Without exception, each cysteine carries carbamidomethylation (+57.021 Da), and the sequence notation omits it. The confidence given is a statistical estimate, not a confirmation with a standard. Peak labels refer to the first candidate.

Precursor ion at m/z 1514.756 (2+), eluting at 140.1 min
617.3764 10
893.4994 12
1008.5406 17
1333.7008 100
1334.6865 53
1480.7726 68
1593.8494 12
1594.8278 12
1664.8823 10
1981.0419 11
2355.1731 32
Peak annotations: [(893.4994, "y7+"), (1008.5406, "y8+"), (1333.7008, "y11+"), (1480.7726, "y12+"), (1593.8494, "y13+"), (1664.8823, "y14+"), (1981.0419, "y18+")]
First choice: ATIGNMSPEFGSTAAIFPIDDVTLEYLR
Est. probability: 90%
Molecular formula: C136H210N32O44S
Calculated mass: 3027.4899 Da
Matched intensity: 68%
Cleavages seen: 7 of 27
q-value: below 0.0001
Residues whose order the peaks leave open: A1-F10, G11-A14, P18-D20, V22-R28

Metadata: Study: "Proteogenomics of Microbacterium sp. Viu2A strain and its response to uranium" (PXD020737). Source organism: Microbacterium sp. The sample: strain: Viu2A. The protease used was trypsin. Source instrument: Q Exactive HF.